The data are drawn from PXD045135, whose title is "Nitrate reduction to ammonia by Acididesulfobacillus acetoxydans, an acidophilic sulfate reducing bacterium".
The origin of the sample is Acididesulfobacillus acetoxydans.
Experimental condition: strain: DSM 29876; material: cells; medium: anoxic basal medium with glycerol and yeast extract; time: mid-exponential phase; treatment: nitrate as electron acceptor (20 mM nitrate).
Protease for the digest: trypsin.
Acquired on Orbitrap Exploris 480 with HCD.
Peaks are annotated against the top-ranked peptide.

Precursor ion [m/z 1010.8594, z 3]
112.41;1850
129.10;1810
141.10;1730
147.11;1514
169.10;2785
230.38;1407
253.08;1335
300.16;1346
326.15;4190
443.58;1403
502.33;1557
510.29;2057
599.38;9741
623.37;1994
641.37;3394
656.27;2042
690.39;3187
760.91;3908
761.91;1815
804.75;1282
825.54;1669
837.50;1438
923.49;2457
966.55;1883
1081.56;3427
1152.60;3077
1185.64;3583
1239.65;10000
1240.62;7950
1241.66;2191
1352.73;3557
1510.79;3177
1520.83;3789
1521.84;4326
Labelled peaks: 147.11 y1+ | 502.33 y4+ | 690.39 y6+ | 966.55 y8+ | 1081.56 y9+ | 1152.60 y10+ | 1239.65 y11+ | 1352.73 y12+ | 1520.83 y14+ | 760.91 y14++ | 923.49 y18++ | 641.37 b7+ | 1185.64 b12+ | 1510.79 b16+ | 129.10 y1-H2O+ | 837.50 b9-H2O+ | 141.10 internal PA-CO | 169.10 internal PA | 326.15 internal NPGG | 1521.84 y14+ M+1
Candidates, best first:
1. GGKVDALTITDNPGGNPAISADYLGMEILK	90%
Modifications: none
Formula: C132H216N34O45S
Intensity explained: 63%
Protein's organism: Acididesulfobacillus acetoxydans
Observed mass: 3029.556 Da
Stretches of unproven order: G1-L7, T8-N12, P13-N16, P17-A18, Y23-L24, G25-M26, E27-L29